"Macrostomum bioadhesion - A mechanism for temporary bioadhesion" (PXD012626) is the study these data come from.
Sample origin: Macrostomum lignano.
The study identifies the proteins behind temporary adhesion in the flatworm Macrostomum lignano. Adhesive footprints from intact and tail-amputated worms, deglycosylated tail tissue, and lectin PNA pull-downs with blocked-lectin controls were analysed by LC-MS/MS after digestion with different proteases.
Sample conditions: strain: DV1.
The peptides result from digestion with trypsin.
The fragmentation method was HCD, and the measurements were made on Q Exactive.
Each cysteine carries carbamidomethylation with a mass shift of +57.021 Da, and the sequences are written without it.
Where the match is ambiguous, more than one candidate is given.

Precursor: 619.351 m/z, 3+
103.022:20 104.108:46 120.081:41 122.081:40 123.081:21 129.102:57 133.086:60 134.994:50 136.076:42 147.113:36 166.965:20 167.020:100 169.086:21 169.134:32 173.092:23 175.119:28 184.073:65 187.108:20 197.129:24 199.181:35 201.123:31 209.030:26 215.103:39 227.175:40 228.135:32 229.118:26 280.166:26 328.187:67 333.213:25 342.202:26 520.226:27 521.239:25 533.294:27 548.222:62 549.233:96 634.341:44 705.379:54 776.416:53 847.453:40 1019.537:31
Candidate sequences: {"VDLLLSPVTAAAATAESVK": "high"}
Monoisotopic mass: 1855.0302 Da | Matched intensity: 33% | Cleavages seen: 10 of 18 | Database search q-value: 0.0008 | Measured neutral mass: 1855.031 Da | Order not fixed by the main ion series: V1-D2, L4-V8, T9-A10, A15-E16, S17-V18
Peak annotations:
y1-H2O	129.102
y1	147.113
a2	187.108
b2	215.103
b3	328.187
y3	333.213
int(DLL)	342.202
y5	533.294
y6	634.341
y7	705.379
y8	776.416
y9	847.453
y11	1019.537